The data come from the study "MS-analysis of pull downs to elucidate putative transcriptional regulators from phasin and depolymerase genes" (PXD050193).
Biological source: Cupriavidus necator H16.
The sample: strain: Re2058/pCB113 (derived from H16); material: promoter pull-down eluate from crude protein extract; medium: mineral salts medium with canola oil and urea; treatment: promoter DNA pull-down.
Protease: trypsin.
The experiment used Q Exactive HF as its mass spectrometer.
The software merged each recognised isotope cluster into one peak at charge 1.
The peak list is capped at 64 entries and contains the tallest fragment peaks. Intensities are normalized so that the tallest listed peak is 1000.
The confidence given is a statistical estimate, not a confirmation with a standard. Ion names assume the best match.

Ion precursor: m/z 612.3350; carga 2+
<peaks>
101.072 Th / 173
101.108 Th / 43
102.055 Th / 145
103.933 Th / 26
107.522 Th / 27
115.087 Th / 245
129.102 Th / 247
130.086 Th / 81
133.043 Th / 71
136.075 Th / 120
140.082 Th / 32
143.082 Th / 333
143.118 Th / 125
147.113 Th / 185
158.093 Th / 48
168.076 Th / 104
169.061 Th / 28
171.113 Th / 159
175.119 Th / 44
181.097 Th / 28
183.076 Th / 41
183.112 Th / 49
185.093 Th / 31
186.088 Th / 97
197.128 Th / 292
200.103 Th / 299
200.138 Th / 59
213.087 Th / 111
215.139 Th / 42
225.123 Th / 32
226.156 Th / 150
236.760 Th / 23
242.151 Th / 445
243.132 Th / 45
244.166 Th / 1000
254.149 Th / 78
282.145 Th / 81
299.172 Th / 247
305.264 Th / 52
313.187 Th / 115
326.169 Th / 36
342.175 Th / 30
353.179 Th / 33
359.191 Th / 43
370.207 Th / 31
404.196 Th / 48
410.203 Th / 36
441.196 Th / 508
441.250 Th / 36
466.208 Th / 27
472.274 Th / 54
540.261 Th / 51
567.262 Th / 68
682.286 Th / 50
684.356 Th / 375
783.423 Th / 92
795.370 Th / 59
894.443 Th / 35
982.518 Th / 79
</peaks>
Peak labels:
147.113: y1
244.166: y2
359.191: y3
472.274: y4
684.356: y6
783.423: y7
982.518: y9
143.082: b2
242.151: b3
313.187: b4
441.250: b5
129.102: y1-H2O
130.086: y1-NH3
226.156: y2-H2O
115.087: a2
143.118: int AV-CO
171.113: int AV
185.093: int PD-CO
197.128: int VP
200.103: int AQ
213.087: int PD
299.172: int VAQ
326.169: int PDL
370.207: int AVAQ
441.196: int PDLD
101.072: imm(Q)
101.108: imm(K)
Matches:
* AAVAQVPDLDPK: very high, 99%
PTMs: none
Formula: C54H90N14O18
Precursor mass error: -0.2 ppm
Share of listed intensity explained: 76%
Precursor neutral mass: 1222.655 Da
Stretches of unproven order: P7-D8